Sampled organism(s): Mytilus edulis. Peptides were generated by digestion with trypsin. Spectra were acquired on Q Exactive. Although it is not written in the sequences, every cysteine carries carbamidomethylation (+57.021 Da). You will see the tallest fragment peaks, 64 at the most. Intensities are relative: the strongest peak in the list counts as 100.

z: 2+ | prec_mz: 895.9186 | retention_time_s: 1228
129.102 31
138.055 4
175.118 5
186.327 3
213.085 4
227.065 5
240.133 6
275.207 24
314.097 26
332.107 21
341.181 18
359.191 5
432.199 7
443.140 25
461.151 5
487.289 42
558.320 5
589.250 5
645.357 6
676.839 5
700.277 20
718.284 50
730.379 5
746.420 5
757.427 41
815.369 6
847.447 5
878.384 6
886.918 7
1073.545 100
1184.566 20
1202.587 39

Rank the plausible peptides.
#1 [Acetyl]-SDSEKEPETTSAPDKK	very strong

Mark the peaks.
mz,ion
275.207,y2
487.289,y4
558.320,y5
645.357,y6
847.447,y8
1073.545,y10
1202.587,y11
730.379,y13(2+)
332.107,b3
461.151,b4
589.250,b5
718.284,b6
129.102,y1-H2O
1184.566,y11-H2O
227.065,b2-H2O
314.097,b3-H2O
443.140,b4-H2O
700.277,b6-H2O
886.918,parent-H2O(2+)
213.085,PD internal
341.181,PDK internal

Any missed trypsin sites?
The enzyme failed to cut after K5 and K15, giving a count of 2.

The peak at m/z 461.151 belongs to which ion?
m/z 461.151 is due to b4, that is, the first 4 residues (SDSE), charge 1+.